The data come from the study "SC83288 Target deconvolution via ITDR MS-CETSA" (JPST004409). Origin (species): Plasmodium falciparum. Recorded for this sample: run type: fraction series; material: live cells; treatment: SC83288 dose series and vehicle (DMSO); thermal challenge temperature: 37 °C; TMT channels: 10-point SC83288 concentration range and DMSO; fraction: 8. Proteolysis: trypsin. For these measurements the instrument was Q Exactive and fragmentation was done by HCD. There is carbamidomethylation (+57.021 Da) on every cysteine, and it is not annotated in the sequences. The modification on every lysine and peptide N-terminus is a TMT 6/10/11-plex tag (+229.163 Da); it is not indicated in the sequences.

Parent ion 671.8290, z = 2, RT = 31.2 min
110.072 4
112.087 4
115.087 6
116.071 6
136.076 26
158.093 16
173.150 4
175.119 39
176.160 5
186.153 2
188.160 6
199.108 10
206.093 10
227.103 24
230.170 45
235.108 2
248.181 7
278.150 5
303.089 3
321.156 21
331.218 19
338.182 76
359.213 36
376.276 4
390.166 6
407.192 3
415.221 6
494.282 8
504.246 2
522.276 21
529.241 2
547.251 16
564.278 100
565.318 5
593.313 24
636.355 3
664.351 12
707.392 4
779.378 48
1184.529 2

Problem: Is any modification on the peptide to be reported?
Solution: No modification to report.

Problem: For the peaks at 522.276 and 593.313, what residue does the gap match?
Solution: A difference of 71.037 is observed; it matches alanine (A), residue mass 71.037.

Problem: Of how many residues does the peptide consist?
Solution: 9 residues.

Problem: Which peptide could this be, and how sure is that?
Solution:
#1 EYAADPEYR: 99%

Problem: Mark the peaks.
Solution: imm R-17 112.09, imm Y 136.08, y1-17 158.09, y1 175.12, int. PE-28 199.11, int. PE 227.10, tag ion 230.17, int. YA 235.11, y2-17 321.16, a1 331.22, y2 338.18, b1 359.21, int. PEY 390.17, a2 494.28, b2 522.28, y4-17 547.25, y4 564.28, a3 565.32, b3 593.31, a4 636.36, b4 664.35, b5 779.38

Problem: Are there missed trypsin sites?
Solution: No, none.

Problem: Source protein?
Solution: Glycophorin-binding protein 130 (GBP130, Q8I6U8), residues 238 to 246.

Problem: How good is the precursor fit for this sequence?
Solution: The calculated m/z comes out at 671.8275, for an error of +2.3 ppm.